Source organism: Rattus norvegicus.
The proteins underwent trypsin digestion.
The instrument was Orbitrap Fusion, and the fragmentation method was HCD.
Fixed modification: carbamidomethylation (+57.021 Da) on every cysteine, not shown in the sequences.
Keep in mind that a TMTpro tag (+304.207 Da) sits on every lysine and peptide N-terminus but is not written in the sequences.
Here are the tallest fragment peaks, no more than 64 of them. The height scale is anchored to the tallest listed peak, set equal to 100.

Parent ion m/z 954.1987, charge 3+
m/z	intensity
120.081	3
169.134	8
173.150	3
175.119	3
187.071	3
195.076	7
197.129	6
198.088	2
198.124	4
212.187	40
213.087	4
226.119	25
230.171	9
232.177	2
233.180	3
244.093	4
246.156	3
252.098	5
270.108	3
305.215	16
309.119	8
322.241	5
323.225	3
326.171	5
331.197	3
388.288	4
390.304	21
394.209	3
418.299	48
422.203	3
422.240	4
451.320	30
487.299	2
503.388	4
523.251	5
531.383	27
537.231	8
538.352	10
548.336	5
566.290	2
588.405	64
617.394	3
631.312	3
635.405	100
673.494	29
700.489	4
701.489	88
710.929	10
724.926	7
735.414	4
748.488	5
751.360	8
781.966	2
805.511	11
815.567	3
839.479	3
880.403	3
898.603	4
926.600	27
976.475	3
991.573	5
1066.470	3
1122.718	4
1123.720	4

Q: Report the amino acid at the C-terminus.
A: K, that is, lysine.

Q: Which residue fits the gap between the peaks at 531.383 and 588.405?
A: The residue mass of glycine (G) is 57.021, which matches the gap of 57.022.

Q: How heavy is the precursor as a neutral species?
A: 2859.574 Da; that is (m/z − 1.00728) times 3.

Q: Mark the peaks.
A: y3 at 635.405, b4 at 701.489, b3 at 588.405, b1 at 418.299, y1 at 451.320, a4 at 673.494, b2 at 531.383, b6 at 926.600, internal-PQ at 226.119, a1 at 390.304, tag ion at 305.215, y5 at 805.511, y2 at 538.352, internal-PV-CO at 169.134, internal-PV at 197.129, y7 at 991.573, internal-PVE at 326.171, y4 at 748.488, a6 at 898.603, b8 M+1 at 1123.720, internal-PQPV at 422.240, internal-GEG at 244.093, a2 at 503.388, b8 at 1122.718, internal-PQ-CO at 198.124, internal-EG at 187.071, y3-H2O at 617.394

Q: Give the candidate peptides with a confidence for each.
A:
  LLGLPQPVEM[Oxidation]GGLDEGEGLPSK (0.90)

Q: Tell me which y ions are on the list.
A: y1, y2, y3, y4, y5 and y7.